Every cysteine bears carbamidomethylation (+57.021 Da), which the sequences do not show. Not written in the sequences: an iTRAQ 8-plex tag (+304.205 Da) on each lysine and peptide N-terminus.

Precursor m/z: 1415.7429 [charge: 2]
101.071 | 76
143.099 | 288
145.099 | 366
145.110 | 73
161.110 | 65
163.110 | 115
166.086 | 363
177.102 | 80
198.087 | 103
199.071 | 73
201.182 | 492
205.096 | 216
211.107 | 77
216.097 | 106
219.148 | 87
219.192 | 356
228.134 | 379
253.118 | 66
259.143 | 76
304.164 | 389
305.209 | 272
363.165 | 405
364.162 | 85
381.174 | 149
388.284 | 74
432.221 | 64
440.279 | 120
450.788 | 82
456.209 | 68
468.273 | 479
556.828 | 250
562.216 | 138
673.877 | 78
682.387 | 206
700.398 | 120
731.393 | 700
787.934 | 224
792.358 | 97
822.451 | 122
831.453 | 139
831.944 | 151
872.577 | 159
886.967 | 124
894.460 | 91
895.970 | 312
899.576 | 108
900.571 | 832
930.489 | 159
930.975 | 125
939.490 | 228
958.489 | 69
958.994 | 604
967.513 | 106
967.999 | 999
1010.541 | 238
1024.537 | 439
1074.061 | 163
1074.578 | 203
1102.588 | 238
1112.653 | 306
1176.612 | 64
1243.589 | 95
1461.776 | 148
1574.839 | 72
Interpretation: YKPDAYDLSESGLVGFVQSF (high)
Modified residues: only the fixed ones; Chemical formula: C117[13C]14H196N28[15N]2O39; Mass error: +0.9 ppm; Share of listed intensity explained: 60%; Cleavages seen: 14 of 19; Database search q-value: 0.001; Specificity: one end was not made by the enzyme
Assignments:
m/z 166.086: y1 +F
m/z 253.118: y2 +S
m/z 381.174: y3 +Q
m/z 468.273: b1 +Y
m/z 900.571: b2 +K
m/z 1112.653: b4 +PD
m/z 1461.776: b7 +AYD
m/z 1574.839: b8 +L
m/z 895.970: b10 2+ +SE
m/z 939.490: b11 2+ +S
m/z 967.999: b12 2+ +G
m/z 1024.537: b13 2+ +L
m/z 1074.061: b14 2+ +V
m/z 1102.588: b15 2+ +G
m/z 363.165: y3-H2O
m/z 886.967: b10-H2O 2+
m/z 930.489: b11-H2O 2+
m/z 930.975: b11-NH3 2+
m/z 958.994: b12-H2O 2+
m/z 440.279: a1
m/z 872.577: a2
m/z 177.102: int. GF-CO
m/z 198.087: int. QS-H2O
m/z 205.096: int. GF
m/z 216.097: int. QS
m/z 228.134: int. VQ
m/z 304.164: int. VGF
m/z 432.221: int. GFVQ
m/z 562.216: int. PDAYD
m/z 101.071: imm. Q
m/z 305.209: intact tag

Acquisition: The sample is from Penaeus vannamei. Sample details: material: hepatopancreas; treatment: white spot syndrome virus infection; time: 12 h post infection. The digest was prepared with trypsin. The instrument used was Q Exactive HF.